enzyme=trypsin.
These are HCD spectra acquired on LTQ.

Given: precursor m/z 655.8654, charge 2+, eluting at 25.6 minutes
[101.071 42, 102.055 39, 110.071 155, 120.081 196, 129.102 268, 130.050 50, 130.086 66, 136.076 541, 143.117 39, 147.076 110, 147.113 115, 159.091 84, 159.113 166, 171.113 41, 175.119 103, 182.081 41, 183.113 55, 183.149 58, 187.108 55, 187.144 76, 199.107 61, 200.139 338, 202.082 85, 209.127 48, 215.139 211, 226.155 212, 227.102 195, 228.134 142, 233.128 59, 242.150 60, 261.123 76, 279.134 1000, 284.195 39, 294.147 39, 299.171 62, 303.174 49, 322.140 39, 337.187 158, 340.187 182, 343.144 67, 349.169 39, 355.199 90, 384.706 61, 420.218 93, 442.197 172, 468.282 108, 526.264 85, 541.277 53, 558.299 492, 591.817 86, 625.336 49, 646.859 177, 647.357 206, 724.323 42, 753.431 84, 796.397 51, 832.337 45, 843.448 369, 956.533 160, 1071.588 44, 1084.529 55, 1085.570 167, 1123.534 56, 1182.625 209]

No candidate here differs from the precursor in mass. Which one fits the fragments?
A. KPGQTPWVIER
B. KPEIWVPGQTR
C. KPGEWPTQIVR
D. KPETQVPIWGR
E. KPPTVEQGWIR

KPEIWVPGQTR, choice B.

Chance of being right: 99%
Ions assigned:
| m/z | ion |
|---|---|
| 101.07 | immonium Q |
| 102.06 | immonium E |
| 159.09 | immonium W |
| 175.12 | y1 |
| 209.13 | b2-NH3 |
| 226.16 | b2 |
| 337.19 | b3-H2O |
| 340.19 | internal-PEI |
| 355.20 | b3 |
| 468.28 | b4 |
| 526.26 | internal-PEIW |
| 541.28 | y5-NH3 |
| 558.30 | y5 |
| 591.82 | y10++ |
| 625.34 | internal-PEIWV |
| 646.86 | p-H2O++ |
| 647.36 | p-NH3++ |
| 753.43 | b6 |
| 843.45 | y7 |
| 956.53 | y8 |
| 1085.57 | y9 |
| 1182.63 | y10 |